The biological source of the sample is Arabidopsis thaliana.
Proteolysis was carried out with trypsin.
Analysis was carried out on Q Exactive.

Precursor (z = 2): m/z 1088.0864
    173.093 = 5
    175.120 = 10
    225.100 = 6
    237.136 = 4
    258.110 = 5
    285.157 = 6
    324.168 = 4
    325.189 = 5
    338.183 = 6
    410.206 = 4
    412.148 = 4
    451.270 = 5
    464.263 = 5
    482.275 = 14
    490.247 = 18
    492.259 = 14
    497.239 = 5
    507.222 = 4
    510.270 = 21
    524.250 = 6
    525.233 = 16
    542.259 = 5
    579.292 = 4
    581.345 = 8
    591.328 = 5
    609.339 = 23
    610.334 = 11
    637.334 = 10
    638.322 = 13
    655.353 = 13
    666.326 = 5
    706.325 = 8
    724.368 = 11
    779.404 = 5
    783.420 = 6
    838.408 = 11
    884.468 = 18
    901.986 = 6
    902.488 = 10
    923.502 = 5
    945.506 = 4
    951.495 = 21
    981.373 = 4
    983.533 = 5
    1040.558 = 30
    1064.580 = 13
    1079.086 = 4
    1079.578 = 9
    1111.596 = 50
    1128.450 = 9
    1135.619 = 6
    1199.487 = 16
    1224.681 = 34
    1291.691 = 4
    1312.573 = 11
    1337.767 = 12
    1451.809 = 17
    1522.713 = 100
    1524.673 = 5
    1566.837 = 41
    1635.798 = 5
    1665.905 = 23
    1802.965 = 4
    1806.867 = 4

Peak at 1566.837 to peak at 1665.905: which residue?
The gap comes to 99.068. The residue that fits is valine (V), residue mass 99.068.

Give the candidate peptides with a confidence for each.
1. TALSHVDNLIAGVTQGFLYR (confidence 99%)

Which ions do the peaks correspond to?
173.09 (b_2), 175.12 (y_1), 225.10 (int(SH)), 237.14 (int(HV)), 324.17 (int(SHV)), 338.18 (y_2), 451.27 (y_3), 482.28 (a_5), 492.26 (b_5-H2O), 510.27 (b_5), 581.35 (a_6), 591.33 (b_6-H2O), 609.34 (b_6), 724.37 (b_7), 783.42 (y_6), 838.41 (b_8), 884.47 (y_7), 901.99 (y_16++), 902.49 (y_16++ isotope), 923.50 (a_9), 945.51 (y_17++), 951.50 (b_9), 983.53 (y_8), 1040.56 (y_9), 1064.58 (b_10), 1079.09 (p-H2O++), 1079.58 (p-NH3++), 1111.60 (y_10), 1135.62 (b_11), 1224.68 (y_11), 1337.77 (y_12), 1451.81 (y_13), 1566.84 (y_14), 1665.91 (y_15), 1802.97 (y_16)

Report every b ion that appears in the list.
b2, b5, b6, b7, b8, b9, b10 and b11.

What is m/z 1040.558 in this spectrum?
The ion at m/z 1040.558 is y_9, corresponding to the last 9 residues (GVTQGFLYR), charge 1+.

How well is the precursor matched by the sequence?
Calculated m/z: 1088.0815; error: +4.5 ppm.

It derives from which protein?
Large ribosomal subunit protein uL6x (RPL9D, Q9SZX9), residues 75 to 94; the same sequence is also encoded elsewhere (other genes: 2).